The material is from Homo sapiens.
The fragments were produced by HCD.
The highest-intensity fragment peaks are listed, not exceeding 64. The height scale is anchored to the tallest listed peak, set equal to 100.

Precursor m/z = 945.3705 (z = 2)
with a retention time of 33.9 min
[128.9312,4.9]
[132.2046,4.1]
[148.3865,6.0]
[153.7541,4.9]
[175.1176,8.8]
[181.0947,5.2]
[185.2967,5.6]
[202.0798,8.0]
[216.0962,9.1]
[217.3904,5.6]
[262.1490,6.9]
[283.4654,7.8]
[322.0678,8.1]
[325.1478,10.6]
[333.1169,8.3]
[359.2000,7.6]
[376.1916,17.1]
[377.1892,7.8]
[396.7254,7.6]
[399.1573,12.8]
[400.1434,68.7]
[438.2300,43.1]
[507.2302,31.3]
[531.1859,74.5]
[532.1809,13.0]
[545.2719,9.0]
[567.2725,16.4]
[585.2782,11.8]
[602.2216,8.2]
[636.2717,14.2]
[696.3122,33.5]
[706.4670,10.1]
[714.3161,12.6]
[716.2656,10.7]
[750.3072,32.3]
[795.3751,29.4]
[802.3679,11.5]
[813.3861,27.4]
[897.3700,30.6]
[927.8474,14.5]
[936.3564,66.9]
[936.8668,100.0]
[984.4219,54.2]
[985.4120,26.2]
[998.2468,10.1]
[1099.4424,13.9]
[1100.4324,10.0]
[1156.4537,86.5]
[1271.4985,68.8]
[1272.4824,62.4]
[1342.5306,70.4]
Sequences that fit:
  QSSNMADGDSFNEMNSR [99%]
Mods: none; Share of listed intensity explained: 56%; Cleavages seen: 13 of 16; Residues whose order the peaks leave open: Q1-S2, S3-M5
Assignments: 175.1176 y1; 262.1490 y2; 376.1916 y3; 507.2302 y4; 636.2717 y5; 750.3072 y6; 897.3700 y7; 984.4219 y8; 1099.4424 y9; 1156.4537 y10; 1271.4985 y11; 1342.5306 y12; 216.0962 b2; 399.1573 b4-18; 400.1434 b4-17; 531.1859 b5-17; 602.2216 b6-17; 716.2656 b7-18; 936.3564 precursor-18^2; 202.0798 SN internal